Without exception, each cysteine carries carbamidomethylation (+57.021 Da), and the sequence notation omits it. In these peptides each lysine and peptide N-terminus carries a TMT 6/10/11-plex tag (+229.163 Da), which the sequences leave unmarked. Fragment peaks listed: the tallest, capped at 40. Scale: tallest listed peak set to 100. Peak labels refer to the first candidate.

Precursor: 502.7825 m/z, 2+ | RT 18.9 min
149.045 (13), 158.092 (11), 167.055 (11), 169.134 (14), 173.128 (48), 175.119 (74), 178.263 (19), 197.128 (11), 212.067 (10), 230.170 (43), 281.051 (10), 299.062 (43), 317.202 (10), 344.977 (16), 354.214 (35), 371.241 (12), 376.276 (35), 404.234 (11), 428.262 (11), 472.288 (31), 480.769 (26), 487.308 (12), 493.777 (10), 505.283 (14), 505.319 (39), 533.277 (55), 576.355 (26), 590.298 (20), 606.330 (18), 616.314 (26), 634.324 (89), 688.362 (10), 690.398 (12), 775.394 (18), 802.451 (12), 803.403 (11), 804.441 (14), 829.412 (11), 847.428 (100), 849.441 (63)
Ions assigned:
y1 +R	175.119
y3 +PV	371.241
y4 +T	472.288
y6 +SE	688.362
b1 +S	317.202
b2 +S	404.234
b3 +E	533.277
b4 +T	634.324
y1-NH3	158.092
y3-NH3	354.214
b4-H2O	616.314
a3	505.283
a4	606.330
parent-H2O++	493.777
intact tag	230.170
Putative peptide: SSETPVR
Match confidence: 98%
Modifications: only the fixed ones
Theoretical neutral mass: 1003.5501 Da
Precursor error: +0.3 ppm
Bonds covered: 5 of 6
Order not fixed by the main ion series: P5-V6

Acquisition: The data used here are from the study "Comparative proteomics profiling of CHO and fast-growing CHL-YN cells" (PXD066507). Sample: Cricetulus griseus. Sample details: tmt channels: CHO-K1-IgG cells, CHL-YN-IgG cells, lung tissue (triplicates); fraction: 23. Protease: trypsin. The measurements used Orbitrap Fusion Lumos as the mass spectrometer and HCD for fragmentation.